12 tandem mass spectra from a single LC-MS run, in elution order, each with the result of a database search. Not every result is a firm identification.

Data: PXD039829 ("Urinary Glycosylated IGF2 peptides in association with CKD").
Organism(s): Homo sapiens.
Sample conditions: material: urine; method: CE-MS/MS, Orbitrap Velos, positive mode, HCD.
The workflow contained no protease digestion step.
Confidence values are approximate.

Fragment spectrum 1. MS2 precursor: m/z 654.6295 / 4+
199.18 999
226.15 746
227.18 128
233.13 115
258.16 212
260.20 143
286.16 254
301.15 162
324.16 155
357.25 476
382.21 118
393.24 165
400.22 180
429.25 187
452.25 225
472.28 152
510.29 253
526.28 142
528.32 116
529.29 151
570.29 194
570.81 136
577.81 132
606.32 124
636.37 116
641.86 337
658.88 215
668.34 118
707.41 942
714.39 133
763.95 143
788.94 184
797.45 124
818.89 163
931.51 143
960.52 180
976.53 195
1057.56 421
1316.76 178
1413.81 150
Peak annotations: 260.20 y2 | 357.25 y3 | 1316.76 y11 | 658.88 y11(2+) | 1413.81 y12 | 707.41 y12(2+) | 788.94 y13(2+) | 931.51 y15(2+) | 227.18 b2 | 641.86 b11-NH3(2+) | 199.18 a2 | 226.15 PK internal | 258.16 VW-CO internal | 286.16 VW internal | 301.15 KGD internal | 324.16 PPE internal | 400.22 GDKV internal | 429.25 KGDK internal | 452.25 PPEK internal
Peptide: LIKGDKVWVYPPEKKEKGYPKL, fairly confident

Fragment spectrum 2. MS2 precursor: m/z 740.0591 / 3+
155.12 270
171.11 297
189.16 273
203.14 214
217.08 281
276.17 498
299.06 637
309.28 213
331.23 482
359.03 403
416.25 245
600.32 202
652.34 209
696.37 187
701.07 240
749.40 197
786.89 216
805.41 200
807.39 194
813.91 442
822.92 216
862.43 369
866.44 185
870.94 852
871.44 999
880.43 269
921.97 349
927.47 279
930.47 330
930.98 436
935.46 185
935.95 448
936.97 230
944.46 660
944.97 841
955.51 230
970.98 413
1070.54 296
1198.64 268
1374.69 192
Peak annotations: 203.14 y2 | 331.23 y3 | 652.34 b6 | 955.51 b8 | 1198.64 b10 | 749.40 b13(2+) | 813.91 b14(2+) | 870.94 b15(2+) | 944.46 b16(2+) | 805.41 b14-NH3(2+) | 862.43 b15-NH3(2+) | 935.46 b16-H2O(2+) | 935.95 b16-NH3(2+) | 871.44 b15(2+) iso1
Peptide: KSEVAHRFKDLGEENFKAL, fairly confident

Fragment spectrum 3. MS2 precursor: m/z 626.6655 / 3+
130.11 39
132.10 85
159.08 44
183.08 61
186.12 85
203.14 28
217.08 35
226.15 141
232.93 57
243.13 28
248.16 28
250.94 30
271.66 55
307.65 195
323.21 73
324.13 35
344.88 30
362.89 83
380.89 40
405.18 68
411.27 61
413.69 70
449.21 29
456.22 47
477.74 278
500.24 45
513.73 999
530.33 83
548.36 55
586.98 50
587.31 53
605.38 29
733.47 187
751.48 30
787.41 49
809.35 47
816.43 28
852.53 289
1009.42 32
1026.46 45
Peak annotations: 248.16 y2 | 530.33 y5 | 852.53 y8 | 456.22 b8(2+) | 1026.46 b9 | 513.73 b9(2+) | 787.41 b14(2+) | 183.08 b2-H2O | 1009.42 b9-NH3 | 186.12 KG internal | 226.15 PK internal | 323.21 PPK internal | 411.27 KPKG internal | 548.36 PPKPK internal | 605.38 PPKPKG internal
Peptide: (ac)-SAPDEGRRDPPKPKGKT, fairly confident

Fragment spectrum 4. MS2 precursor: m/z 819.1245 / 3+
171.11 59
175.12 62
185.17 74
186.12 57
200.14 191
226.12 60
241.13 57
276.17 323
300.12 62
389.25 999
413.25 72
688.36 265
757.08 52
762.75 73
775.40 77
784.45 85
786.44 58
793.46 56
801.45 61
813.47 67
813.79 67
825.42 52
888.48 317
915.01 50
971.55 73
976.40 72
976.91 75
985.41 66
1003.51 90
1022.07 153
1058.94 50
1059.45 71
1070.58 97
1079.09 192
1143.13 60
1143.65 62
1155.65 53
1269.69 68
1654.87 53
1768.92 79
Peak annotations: 389.25 y3 | 688.36 y6 | 801.45 y7 | 888.48 y8 | 1003.51 y9 | 793.46 y14(2+) | 971.55 y17(2+) | 1022.07 y18(2+) | 1079.09 y19(2+) | 1143.13 y20(2+) | 171.11 b2 | 413.25 b4 | 1070.58 b10 | 784.45 b14(2+) | 186.12 y3-H2O(2+) | 200.14 AK internal | 300.12 PSD internal
Peptide: VAKNTNNKISRLLDSLPSDTRL, confident

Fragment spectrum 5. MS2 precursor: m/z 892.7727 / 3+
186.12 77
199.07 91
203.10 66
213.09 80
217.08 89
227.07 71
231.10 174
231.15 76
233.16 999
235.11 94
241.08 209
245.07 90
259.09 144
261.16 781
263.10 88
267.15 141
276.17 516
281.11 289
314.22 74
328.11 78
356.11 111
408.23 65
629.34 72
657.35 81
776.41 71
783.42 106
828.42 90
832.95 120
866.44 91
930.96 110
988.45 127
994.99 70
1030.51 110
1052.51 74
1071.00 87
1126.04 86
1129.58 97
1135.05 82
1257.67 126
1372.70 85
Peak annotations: 281.11 y2 | 1071.00 y17(2+) | 261.16 b2 | 408.23 b3 | 783.42 b12(2+) | 832.95 b13(2+) | 263.10 y2-H2O | 1126.04 y18-H2O(2+) | 233.16 a2 | 186.12 KG internal | 199.07 DT-H2O internal | 203.10 TE-CO internal | 213.09 TE-H2O internal | 217.08 DT internal | 227.07 ED-H2O internal | 231.10 TE internal | 241.08 EE-H2O internal | 245.07 ED internal | 259.09 EE internal | 276.17 FK internal | 314.22 KGK internal
Peptide: IFFKGKWERPFEVKDTEEEDF, fairly confident

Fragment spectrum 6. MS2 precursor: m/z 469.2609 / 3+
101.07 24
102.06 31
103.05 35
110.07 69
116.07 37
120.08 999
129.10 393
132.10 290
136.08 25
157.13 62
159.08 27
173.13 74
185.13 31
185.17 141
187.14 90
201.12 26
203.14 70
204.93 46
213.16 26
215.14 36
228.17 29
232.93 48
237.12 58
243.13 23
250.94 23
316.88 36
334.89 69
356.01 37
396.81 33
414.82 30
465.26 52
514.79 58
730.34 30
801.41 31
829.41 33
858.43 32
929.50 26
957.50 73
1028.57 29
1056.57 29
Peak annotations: 858.43 b7 | 957.50 b8 | 213.16 y2-H2O | 929.50 a8 | 102.06 immonium E | 120.08 immonium F
Peptide: KELDRDTVFALV, tentative

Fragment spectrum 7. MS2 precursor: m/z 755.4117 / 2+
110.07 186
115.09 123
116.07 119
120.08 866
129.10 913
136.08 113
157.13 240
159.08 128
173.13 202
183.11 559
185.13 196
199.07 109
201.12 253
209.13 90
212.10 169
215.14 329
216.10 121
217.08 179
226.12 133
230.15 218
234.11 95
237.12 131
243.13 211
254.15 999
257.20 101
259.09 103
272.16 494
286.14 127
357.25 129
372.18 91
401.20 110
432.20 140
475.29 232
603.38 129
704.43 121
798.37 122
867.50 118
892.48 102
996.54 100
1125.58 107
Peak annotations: 234.11 y2 | 475.29 y4 | 603.38 y5 | 704.43 y6 | 867.50 y7 | 996.54 y8 | 1125.58 y9 | 201.12 b2 | 272.16 b3 | 216.10 y2-H2O | 217.08 y2-NH3 | 183.11 b2-H2O | 254.15 b3-H2O | 173.13 a2 | 157.13 AL-CO internal | 159.08 SA internal | 185.13 AL internal | 215.14 LE-CO internal | 230.15 TK internal | 243.13 LE internal | 257.20 KK internal | 259.09 EE internal | 372.18 LEE internal | 401.20 SALE internal | 136.08 immonium Y
Peptide: LSALEEYTKKLNT, confident

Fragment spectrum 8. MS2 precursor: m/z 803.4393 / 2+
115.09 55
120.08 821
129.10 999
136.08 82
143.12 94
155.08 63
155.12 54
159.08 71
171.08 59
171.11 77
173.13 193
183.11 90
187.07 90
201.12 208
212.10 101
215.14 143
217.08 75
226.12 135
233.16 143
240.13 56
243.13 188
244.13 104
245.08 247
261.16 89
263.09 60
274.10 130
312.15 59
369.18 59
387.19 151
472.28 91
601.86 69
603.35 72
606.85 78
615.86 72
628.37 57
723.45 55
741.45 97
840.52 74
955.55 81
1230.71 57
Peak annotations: 263.09 y2 | 201.12 b2 | 387.19 b4 | 628.37 b6 | 741.45 b7 | 840.52 b8 | 955.55 b9 | 1230.71 b11 | 615.86 b11(2+) | 245.08 y2-H2O | 183.11 b2-H2O | 312.15 b3-H2O | 369.18 b4-H2O | 723.45 b7-H2O | 606.85 b11-H2O(2+) | 173.13 a2 | 143.12 GL-CO internal | 159.08 EG-CO internal | 171.11 GL internal | 187.07 EG internal | 215.14 LE-CO internal | 217.08 SE internal | 233.16 FL-CO internal | 243.13 LE internal | 244.13 DK internal | 261.16 FL internal | 274.10 SEG internal | 120.08 immonium F
Peptide: LSEGLKLVDKFLED, confident

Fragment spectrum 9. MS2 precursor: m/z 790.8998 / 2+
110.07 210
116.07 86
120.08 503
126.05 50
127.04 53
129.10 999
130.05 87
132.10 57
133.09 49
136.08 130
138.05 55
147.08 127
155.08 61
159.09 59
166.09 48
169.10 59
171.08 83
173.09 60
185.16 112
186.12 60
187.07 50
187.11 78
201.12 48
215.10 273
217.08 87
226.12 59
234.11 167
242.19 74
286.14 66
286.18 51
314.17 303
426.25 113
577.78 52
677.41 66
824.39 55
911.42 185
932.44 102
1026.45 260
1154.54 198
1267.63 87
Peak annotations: 147.08 y1 | 234.11 y2 | 824.39 y7 | 911.42 y8 | 1026.45 y9 | 1154.54 y10 | 577.78 y10(2+) | 1267.63 y11 | 215.10 b2 | 314.17 b3 | 130.05 y1-NH3 | 217.08 y2-NH3 | 187.11 a2 | 286.18 a3 | 242.19 LK internal | 136.08 immonium Y
Peptide: VDVLKDSGRDYVSQ, confident

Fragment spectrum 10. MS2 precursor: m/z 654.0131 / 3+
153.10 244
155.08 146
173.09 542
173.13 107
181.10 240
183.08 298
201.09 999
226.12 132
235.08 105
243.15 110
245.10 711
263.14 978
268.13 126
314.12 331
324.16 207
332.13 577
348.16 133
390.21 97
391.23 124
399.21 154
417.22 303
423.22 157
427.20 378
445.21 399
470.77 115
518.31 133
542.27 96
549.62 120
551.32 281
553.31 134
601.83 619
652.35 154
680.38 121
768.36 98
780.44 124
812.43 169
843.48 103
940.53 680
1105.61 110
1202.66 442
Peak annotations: 263.14 y2 | 391.23 y3 | 652.35 y5 | 780.44 y6 | 1105.61 y9 | 553.31 y9(2+) | 1202.66 y10 | 601.83 y10(2+) | 549.62 y14(3+) | 201.09 b2 | 183.08 b2-H2O | 173.09 a2 | 235.08 M(ox)S internal | 243.15 NK internal | 245.10 PM(ox) internal | 314.12 PM(ox)S-H2O internal | 324.16 PPE internal | 332.13 PM(ox)S internal | 348.16 M(ox)SI internal | 390.21 KFN internal | 423.22 PPEV internal | 445.21 IPM(ox)S internal | 518.31 KFNK internal | 542.27 PM(ox)SIP internal | 551.32 PPEVK internal
Peptide: EAIPM(ox)SIPPEVKFNKPF, fairly confident

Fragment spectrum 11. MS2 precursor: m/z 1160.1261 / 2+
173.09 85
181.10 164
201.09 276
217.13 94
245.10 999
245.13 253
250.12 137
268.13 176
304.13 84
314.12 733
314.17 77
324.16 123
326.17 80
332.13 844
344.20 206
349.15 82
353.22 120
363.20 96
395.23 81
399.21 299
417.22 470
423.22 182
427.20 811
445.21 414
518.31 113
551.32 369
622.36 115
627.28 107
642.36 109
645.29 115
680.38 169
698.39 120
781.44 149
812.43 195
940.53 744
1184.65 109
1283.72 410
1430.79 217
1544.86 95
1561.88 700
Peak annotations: 622.36 y5 | 1561.88 y13 | 781.44 y13(2+) | 201.09 b2 | 314.17 b3 | 645.29 b6 | 1544.86 y13-NH3 | 627.28 b6-H2O | 173.09 a2
Peptide: EAIPM(ox)SIPPEVKFNKPFVFL, fairly confident

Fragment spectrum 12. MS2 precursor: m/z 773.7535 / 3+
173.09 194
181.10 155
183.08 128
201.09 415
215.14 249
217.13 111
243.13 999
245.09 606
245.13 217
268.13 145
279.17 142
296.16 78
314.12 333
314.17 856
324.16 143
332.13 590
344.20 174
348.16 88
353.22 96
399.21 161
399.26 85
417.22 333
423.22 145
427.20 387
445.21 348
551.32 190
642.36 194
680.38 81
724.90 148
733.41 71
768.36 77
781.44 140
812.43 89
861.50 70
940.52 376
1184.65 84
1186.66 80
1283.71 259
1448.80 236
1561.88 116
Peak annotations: 1448.80 y12 | 724.90 y12(2+) | 1561.88 y13 | 781.44 y13(2+) | 243.13 b2 | 314.17 b3 | 296.16 b3-H2O | 215.14 a2 | 314.12 PM(ox)S-H2O internal | 324.16 PPE internal | 332.13 PM(ox)S internal | 344.20 PFV internal | 348.16 M(ox)SI internal | 423.22 PPEV internal | 445.21 IPM(ox)S internal | 551.32 PPEVK internal
Peptide: LEAIPM(ox)SIPPEVKFNKPFVF, tentative